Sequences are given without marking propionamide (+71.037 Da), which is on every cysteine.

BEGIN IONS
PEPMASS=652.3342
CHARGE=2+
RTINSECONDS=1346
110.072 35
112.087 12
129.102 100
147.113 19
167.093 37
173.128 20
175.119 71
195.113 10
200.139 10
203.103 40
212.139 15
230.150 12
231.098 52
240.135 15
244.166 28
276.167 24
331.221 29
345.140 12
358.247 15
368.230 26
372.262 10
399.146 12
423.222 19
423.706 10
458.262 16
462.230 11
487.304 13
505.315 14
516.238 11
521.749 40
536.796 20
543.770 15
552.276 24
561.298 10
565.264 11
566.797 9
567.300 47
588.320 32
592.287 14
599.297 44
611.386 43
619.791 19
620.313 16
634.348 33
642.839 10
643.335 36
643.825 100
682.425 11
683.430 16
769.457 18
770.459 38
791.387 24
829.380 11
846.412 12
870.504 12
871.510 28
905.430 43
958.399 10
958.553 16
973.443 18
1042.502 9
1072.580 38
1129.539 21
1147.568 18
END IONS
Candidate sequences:
- SLKEEEQERR (prob. 0.99)
Molecular formula: C52H90N18O21 | Explained intensity: 27% | Cleavages seen: 5 of 9 | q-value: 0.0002 | Taxon: Homo sapiens | Residues the ladder does not order: S1-L2, K3-E4, Q7-E8
Explained peaks:
112.087 → imm(R-NH3)
173.128 → a2
175.119 → y1
331.221 → y2
423.706 → y6++
458.262 → b4
543.770 → y8-NH3++
552.276 → y8++
588.320 → y4
643.335 → parent-H2O++
643.825 → parent-NH3++
829.380 → y6-NH3
846.412 → y6
973.443 → b8
1129.539 → b9

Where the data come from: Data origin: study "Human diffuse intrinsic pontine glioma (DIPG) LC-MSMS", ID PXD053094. The sample originates from Homo sapiens. Conditions of this sample: material: anti-Flag immunoprecipitate from whole-cell lysate; extract: Flag affinity pull-down, SDS-PAGE gel bands. Digestion enzyme: trypsin. MS2 spectra: HCD, acquired on Q Exactive HF.